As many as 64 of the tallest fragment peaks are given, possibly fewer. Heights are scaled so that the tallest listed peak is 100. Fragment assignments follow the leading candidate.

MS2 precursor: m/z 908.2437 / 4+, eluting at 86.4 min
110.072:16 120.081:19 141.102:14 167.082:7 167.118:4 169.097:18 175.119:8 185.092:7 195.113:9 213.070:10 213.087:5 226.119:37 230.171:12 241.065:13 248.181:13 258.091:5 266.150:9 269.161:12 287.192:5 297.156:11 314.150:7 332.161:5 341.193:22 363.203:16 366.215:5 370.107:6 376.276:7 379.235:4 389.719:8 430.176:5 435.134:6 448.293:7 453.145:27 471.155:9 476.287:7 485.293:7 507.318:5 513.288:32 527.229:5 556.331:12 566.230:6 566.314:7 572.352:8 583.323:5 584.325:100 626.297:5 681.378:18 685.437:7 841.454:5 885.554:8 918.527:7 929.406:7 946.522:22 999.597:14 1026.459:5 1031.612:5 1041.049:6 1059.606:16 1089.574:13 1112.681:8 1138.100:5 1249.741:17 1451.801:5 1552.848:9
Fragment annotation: 175.119 (y1) | 572.352 (y5) | 685.437 (y6) | 885.554 (y8) | 999.597 (y9) | 1112.681 (y10) | 1249.741 (y11) | 1451.801 (y13) | 1552.848 (y14) | 1041.049 (y19++) | 1089.574 (y20++) | 1138.100 (y21++) | 287.192 (b1) | 513.288 (b3) | 584.325 (b4) | 681.378 (b5) | 946.522 (b8) | 1059.606 (b9) | 566.314 (b4-H2O) | 485.293 (a3) | 556.331 (a4) | 918.527 (a8) | 1031.612 (a9) | 141.102 (internal AP-CO) | 167.118 (internal PP-CO) | 169.097 (internal AP) | 195.113 (internal PP) | 226.119 (internal PAG) | 258.091 (internal PC[Carbamidomethyl]) | 266.150 (internal APP) | 297.156 (internal PAGA) | 363.203 (internal APPP) | 379.235 (internal PPAL) | 430.176 (internal PC[Carbamidomethyl]TA) | 476.287 (internal PPPAL) | 527.229 (internal PPC[Carbamidomethyl]TA) | 626.297 (internal PPC[Carbamidomethyl]TAV) | 110.072 (immonium H) | 230.171 (intact tag)
Best match: [TMT6plex]-GPEAPPPALPAGAPPPC[Carbamidomethyl]TAVTSDHLNSLLGNILR
Match confidence: very high, 99%
PTMs: a TMT 6/10/11-plex tag on the N-terminus and carbamidomethylation on C17 | Calculated mass: 3628.9238 Da | Share of listed intensity explained: 70% | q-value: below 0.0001 | Source protein: Ryanodine receptor 1 (Ryr1, E9PZQ0) | Protein positions: 3289-3322 | Neutral mass: 3628.946 Da | Residues the ladder does not order: P2-E3, P6-A8, P10-A13, P16-V20, S22-D23, S27-L28, G30-L33

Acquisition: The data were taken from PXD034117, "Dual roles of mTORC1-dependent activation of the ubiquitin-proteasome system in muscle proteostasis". The sample is from Mus musculus. Experimental condition: material: skeletal muscle. Enzyme used for proteolysis: trypsin. Analysis was carried out on Q Exactive HF.